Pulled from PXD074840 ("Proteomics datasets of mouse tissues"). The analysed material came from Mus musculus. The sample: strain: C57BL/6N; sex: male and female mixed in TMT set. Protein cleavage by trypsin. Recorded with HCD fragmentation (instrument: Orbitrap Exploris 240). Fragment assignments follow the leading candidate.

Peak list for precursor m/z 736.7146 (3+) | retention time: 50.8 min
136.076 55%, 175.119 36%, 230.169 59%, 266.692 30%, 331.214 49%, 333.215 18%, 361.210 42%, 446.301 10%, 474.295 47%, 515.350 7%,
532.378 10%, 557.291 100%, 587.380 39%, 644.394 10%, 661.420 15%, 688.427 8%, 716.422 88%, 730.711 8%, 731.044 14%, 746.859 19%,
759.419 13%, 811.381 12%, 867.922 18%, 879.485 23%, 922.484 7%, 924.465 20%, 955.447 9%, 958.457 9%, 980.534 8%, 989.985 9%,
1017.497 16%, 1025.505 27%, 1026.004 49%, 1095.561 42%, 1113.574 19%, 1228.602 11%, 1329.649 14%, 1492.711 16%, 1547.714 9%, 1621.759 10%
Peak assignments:
136.076 immonium Y
175.119 y_1
230.169 whole tag
266.692 y_2++
331.214 y_3++
333.215 a_1
361.210 b_1
446.301 a_2
474.295 b_2
515.350 y_2-NH3
532.378 y_2
557.291 y_7++
587.380 b_3
644.394 y_3-NH3
661.420 y_3
688.427 a_4
716.422 b_4
730.711 p-H2O+++
731.044 p-NH3+++
746.859 y_10++
759.419 y_4-NH3
811.381 y_11++
867.922 y_12++
879.485 b_5
922.484 y_5-NH3
924.465 y_13++
980.534 b_6
1095.561 b_7
1113.574 y_7
1228.602 y_8
1329.649 y_9
1492.711 y_10
1547.714 b_11
1621.759 y_11
Sequences that fit:
1. (tmt)-MLLEYTDSSYDEK(tmt)R (firm, 99%)
Error: +1.5 ppm
Share of listed intensity explained: 88%
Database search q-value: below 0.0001
Protein: Glutathione S-transferase Mu 1 (Gstm1, P10649)
Protein's organism: Mus musculus
Neutral mass: 2207.122 Da